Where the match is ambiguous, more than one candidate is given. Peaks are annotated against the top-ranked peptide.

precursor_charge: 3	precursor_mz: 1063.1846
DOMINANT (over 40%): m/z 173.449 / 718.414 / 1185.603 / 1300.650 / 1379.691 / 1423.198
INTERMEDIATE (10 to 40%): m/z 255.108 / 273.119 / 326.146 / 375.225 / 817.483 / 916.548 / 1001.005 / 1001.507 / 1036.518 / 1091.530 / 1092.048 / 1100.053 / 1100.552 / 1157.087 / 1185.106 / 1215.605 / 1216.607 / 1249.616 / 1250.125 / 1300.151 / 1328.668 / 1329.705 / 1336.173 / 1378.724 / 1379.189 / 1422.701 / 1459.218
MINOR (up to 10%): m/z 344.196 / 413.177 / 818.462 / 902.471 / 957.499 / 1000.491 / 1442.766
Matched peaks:
375.225 y3
718.414 y6
817.483 y7
916.548 y8
1378.724 y12
1100.053 y20²⁺
1185.106 y22²⁺
1249.616 y23²⁺
1300.151 y24²⁺
1379.189 y26²⁺
1422.701 y27²⁺
273.119 b3
1091.530 y20-NH3²⁺
255.108 b3-H2O
326.146 b4-H2O
413.177 b5-H2O
344.196 int VPF
1100.552 y20²⁺ 13C
1185.603 y22²⁺ 13C
1250.125 y23²⁺ 13C
1300.650 y24²⁺ 13C
1423.198 y27²⁺ 13C
Interpretation: GNTASSATEGIQASYDAGKADEFVVPFVVEK (probable, 90%)
Modified residues: none
Formula: C140H215N35O50
Calculated monoisotopic mass: 3186.5357 Da
Error: -1.2 ppm
Explained intensity: 60%
Bond coverage: 12 of 30
Species: Enterocloster citroniae
Neutral mass: 3186.532 Da

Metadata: Sample conditions: material: cell lysate; treatment: vehicle (DMSO); time: 4 h. The digestion used trypsin. For these measurements the instrument was Orbitrap Fusion.